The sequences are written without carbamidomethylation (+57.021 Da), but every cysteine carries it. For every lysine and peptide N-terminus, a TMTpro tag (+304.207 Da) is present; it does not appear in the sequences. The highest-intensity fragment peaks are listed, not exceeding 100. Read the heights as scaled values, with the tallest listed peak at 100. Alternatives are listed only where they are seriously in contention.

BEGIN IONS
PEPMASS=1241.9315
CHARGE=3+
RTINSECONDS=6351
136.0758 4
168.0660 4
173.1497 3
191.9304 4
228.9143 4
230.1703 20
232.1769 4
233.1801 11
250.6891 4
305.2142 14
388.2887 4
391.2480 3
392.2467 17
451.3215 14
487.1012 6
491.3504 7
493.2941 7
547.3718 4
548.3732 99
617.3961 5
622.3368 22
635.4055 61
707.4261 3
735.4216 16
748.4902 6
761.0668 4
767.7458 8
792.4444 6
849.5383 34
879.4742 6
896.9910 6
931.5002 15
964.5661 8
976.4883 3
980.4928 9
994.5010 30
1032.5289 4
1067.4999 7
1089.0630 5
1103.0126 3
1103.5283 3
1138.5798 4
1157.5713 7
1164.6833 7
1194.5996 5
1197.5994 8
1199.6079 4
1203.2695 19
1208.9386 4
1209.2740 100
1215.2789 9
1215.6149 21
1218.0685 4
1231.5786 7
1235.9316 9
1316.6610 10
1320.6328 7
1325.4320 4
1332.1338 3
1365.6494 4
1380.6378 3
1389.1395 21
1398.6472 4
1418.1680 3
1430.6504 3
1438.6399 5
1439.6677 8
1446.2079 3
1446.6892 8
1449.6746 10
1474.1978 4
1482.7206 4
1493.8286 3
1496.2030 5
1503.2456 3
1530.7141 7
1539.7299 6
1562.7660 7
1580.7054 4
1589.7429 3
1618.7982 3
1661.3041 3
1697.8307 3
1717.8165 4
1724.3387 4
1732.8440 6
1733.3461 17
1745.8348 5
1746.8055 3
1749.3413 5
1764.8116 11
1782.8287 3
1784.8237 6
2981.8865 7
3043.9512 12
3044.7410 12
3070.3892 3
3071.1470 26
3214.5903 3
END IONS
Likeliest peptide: STELGSDYYELSDS(+79.97)RGSAQESLDTISPK
Assignment confidence: 60%
Could also be: STELGSDYYELSDSRGS(+79.97)AQESLDTISPK 40%
Source protein: Microtubule-associated protein 2 (Map2, P20357)
Organism: Mus musculus
Observed mass: 3722.773 Da
Ion assignments for the first candidate:
451.3215,y1 +K
548.3732,y2 +P
635.4055,y3 +S
748.4902,y4 +I
849.5383,y5 +T
964.5661,y6 +D
1164.6833,y8 +SL
896.9910,y14^2
980.4928,y15^2 +S(+79.97)
1365.6494,y21^2
392.2467,b1 +S
493.2941,b2 +T
622.3368,b3 +E
735.4216,b4 +L
792.4444,b5 +G
879.4742,b6 +S
994.5010,b7 +D
1157.5713,b8 +Y
1320.6328,b9 +Y
1449.6746,b10 +E
1562.7660,b11 +L
1764.8116,b13 +SD
617.3961,y3-18
931.5002,y15-98^2
1032.5289,y17-98^2
1316.6610,y21-98^2
1446.2079,y24-98^2
976.4883,b7-18
1746.8055,b13-18
1067.4999,b17-98^2
1103.0126,b18-98^2
1231.5786,b20-98^2
1389.1395,b23-98^2
1439.6677,b24-98^2
1496.2030,b25-98^2
1539.7299,b26-98^2
707.4261,a4
1209.2740,prec-98^3
1235.9316,prec-18^3
136.0758,imm Y
305.2142,cleaved tag

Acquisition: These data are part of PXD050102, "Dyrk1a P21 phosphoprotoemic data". Taxon: Mus musculus. Conditions of this sample: material: whole brain; time: postnatal day 21; extract: phosphopeptide immunoaffinity enrichment. Proteins were subjected to digestion with trypsin. Spectra were acquired by HCD fragmentation; the instrument was Orbitrap Fusion.